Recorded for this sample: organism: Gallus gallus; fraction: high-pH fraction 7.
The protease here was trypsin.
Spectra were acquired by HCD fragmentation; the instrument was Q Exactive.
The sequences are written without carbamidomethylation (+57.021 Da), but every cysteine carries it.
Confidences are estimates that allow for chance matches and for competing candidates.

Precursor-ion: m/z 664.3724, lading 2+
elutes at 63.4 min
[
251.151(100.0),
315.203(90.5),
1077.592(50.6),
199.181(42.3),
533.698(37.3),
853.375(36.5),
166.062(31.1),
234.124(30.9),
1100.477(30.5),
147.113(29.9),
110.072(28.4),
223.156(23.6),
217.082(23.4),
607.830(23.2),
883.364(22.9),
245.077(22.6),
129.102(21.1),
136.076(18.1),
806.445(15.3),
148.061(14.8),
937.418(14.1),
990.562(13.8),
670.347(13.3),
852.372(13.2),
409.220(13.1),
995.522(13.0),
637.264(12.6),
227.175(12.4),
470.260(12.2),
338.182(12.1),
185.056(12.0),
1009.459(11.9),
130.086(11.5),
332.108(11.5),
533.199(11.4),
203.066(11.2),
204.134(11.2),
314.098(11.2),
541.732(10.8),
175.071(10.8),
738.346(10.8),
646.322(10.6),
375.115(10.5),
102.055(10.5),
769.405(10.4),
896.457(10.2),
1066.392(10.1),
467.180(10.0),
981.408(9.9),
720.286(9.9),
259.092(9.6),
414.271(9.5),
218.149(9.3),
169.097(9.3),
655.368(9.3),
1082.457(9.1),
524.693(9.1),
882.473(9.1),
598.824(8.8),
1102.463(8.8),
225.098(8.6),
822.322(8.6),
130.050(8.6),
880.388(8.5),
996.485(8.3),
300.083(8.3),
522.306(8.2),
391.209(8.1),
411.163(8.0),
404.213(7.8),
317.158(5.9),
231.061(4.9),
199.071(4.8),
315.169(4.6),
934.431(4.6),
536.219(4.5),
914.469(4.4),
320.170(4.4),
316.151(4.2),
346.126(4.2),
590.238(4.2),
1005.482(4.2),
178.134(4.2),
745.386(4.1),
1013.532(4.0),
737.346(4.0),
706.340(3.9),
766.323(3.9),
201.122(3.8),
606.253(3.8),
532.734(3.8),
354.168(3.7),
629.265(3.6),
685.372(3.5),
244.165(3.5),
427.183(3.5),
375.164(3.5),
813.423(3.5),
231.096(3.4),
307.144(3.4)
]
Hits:
#1 LHSAIYQTVPAK [99%]
Modified residues: none
Elemental formula: C61H98N16O17
Intensity explained: 41%
Cleavages seen: 11 of 11
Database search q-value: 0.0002
Protein's organism: Gallus gallus
Neutral mass: 1326.730 Da
Order taken from the database: none
Fragment assignments:
y1+: 147.113
y2+: 218.149
y3+: 315.203
y4+: 414.271
y7+: 806.445
y9+: 990.562
y10+: 1077.592
y11++: 607.830
b2+: 251.151
b3+: 338.182
b4+: 409.220
b5+: 522.306
b6+: 685.372
b7+: 813.423
b8+: 914.469
b9+: 1013.532
y1-H2O+: 129.102
y1-NH3+: 130.086
y2-NH3+: 201.122
y11-H2O++: 598.824
b3-H2O+: 320.170
b4-H2O+: 391.209
b8-H2O+: 896.457
b9-H2O+: 995.522
a2+: 223.156
parent-H2O++: 655.368
imm. H: 110.072
imm. Y: 136.076
Likely co-fragmented peptide: DSDGVDGFEAEGK (2+), giving b2+ 203.066, y2+ 204.134, b4+ 375.115, y4+ 404.213, y7+ 737.346, y8+ 852.372